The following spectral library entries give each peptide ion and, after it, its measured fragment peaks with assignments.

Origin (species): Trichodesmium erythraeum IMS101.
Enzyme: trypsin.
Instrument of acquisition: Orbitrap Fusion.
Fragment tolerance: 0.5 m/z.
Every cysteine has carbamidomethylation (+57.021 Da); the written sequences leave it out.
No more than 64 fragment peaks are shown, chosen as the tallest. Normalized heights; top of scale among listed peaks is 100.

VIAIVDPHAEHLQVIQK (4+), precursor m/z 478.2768
129.01 (16)
136.05 (14)
147.13 (10) y_1
157.02 (84)
158.12 (9)
175.07 (13)
183.03 (11)
185.09 (100) a_2
186.08 (10)
200.07 (22)
201.06 (27)
213.10 (29) b_2
234.99 (34)
240.04 (11)
242.08 (10)
257.07 (17) y_2-H2O
258.10 (18) y_2-NH3
275.13 (14) y_2
284.15 (15) b_3
332.01 (9)
359.04 (11)
388.20 (17) y_3
407.14 (36)
407.56 (12)
433.76 (14)
434.13 (18) y_11 3+
435.13 (21)
436.06 (12)
451.18 (12)
456.65 (20)
457.21 (13)
514.21 (10)
514.61 (11)
563.21 (12)
563.68 (14)
564.21 (16)
572.16 (14)
598.26 (9)
601.74 (28) y_10 2+
602.22 (15)
602.69 (12)
607.23 (18)
639.23 (13)
641.77 (13)
650.23 (38)
650.72 (40) y_11 2+
651.23 (18)
726.28 (39)
727.33 (20)
728.27 (19)
729.18 (27)
729.49 (18)
730.23 (13)
757.62 (9) y_13 2+
758.28 (11)
813.28 (16)
815.36 (9)
865.43 (15) y_7
900.37 (10)
912.34 (20)
913.34 (9)
1025.40 (12)
1027.38 (9)
1065.51 (28) y_9
Certainty: very strong

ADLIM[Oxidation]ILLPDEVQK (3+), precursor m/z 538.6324
129.18 (12)
141.05 (13)
199.01 (8)
211.10 (10)
213.04 (14)
233.07 (11)
244.99 (8)
257.08 (11) y_2-H2O
258.08 (20) y_2-NH3
261.08 (23)
275.09 (13) y_2
280.97 (10)
283.00 (9)
298.94 (13)
300.05 (18) b_3
342.11 (44)
343.08 (12)
357.01 (8)
358.08 (30)
358.56 (21)
374.15 (37) y_3
375.10 (14)
376.06 (11)
413.14 (26) b_4
414.12 (13)
415.89 (9)
417.00 (16)
438.14 (7)
441.08 (20)
442.14 (11)
447.15 (9)
485.14 (9) y_4-H2O
487.19 (14)
489.10 (14)
496.18 (7)
503.12 (16) y_4
520.98 (9)
521.33 (7)
532.11 (8)
542.19 (12) b_5-H2O
543.09 (10)
560.18 (50) b_5
561.16 (18) b_5 isotope
569.18 (19)
570.16 (8)
600.27 (8)
602.19 (8)
609.30 (13)
610.30 (9)
618.18 (25) y_5
628.31 (9)
645.36 (8) a_6
646.22 (11)
655.19 (8)
673.30 (32) b_6
674.28 (14) b_6 isotope
697.32 (9)
698.27 (11) y_6-NH3
715.26 (100) y_6
716.23 (56) y_6 isotope
717.29 (12)
794.24 (9)
828.33 (26) y_7
829.36 (20)
Certainty: very strong

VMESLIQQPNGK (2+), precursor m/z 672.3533
155.09 (36)
199.04 (7)
201.10 (4)
203.09 (54) a_2
204.10 (13)
212.04 (4)
217.10 (3)
231.09 (25) b_2
233.15 (4)
242.10 (4)
257.06 (5)
261.02 (10)
269.04 (4)
282.14 (4)
287.13 (3)
301.15 (3) y_3-NH3
312.12 (9)
314.14 (4)
318.11 (7) y_3
330.06 (14)
331.12 (3)
348.06 (8)
360.15 (5) b_3
370.21 (4)
379.17 (3)
380.21 (6)
397.14 (14) y_4-H2O
398.13 (19) y_4-NH3
413.15 (5)
415.18 (100) y_4
416.16 (16) y_4 isotope
425.12 (5)
428.07 (4)
429.12 (8) b_4-H2O
433.16 (3)
443.15 (9)
447.13 (4) b_4
461.14 (5)
508.19 (5)
509.16 (3)
525.20 (14) y_5-H2O
526.18 (33) y_5-NH3
527.20 (6) y_5-NH3 isotope
532.23 (3) a_5
542.14 (4) b_5-H2O
543.17 (9) y_5
560.16 (4) b_5
636.23 (6)
637.20 (6)
653.28 (10) y_6-H2O
654.24 (24) y_6-NH3
655.24 (7)
767.30 (4) y_7-NH3
784.33 (32) y_7
785.31 (8) y_7 isotope
897.38 (11) y_8
898.41 (3) y_8 isotope
967.42 (3) y_9-NH3
984.42 (19) y_9
985.44 (6) y_9 isotope
1095.45 (4) y_10-H2O
1096.47 (4)
1113.48 (18) y_10
1114.49 (7) y_10 isotope
Certainty: very strong

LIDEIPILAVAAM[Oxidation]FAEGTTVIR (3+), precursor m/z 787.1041
175.04 (33) y_1
199.09 (92) a_2
227.06 (47) b_2
230.12 (49)
244.92 (43)
258.88 (30)
324.22 (56)
342.12 (57) b_3
381.82 (32)
404.14 (29)
423.04 (39)
424.09 (36)
430.30 (47)
439.13 (44)
455.07 (35)
463.13 (32)
471.17 (95) b_4
472.10 (59)
479.33 (31)
494.22 (59)
513.16 (36)
513.85 (61)
539.02 (43)
550.26 (29)
557.70 (32)
564.41 (52)
568.22 (36)
571.17 (36)
577.08 (35)
584.22 (31) b_5
588.24 (30)
589.33 (37) y_5
590.38 (39)
600.27 (29)
614.32 (39)
618.79 (30)
624.43 (41)
639.04 (43)
642.91 (41)
646.26 (99) y_6
649.15 (30)
683.07 (39)
763.37 (29)
769.13 (57)
775.31 (47) y_7
776.18 (34)
806.28 (53)
829.29 (50)
830.24 (39)
833.78 (29)
846.38 (100) y_8
847.40 (27) y_8 isotope
896.22 (52)
978.49 (47) b_9
979.44 (31) b_9 isotope
993.41 (70) y_9
994.41 (63)
1014.91 (33)
1017.44 (40)
1077.26 (29)
1147.44 (29)
1218.51 (54)
1219.53 (30)
1318.62 (48)
Certainty: very strong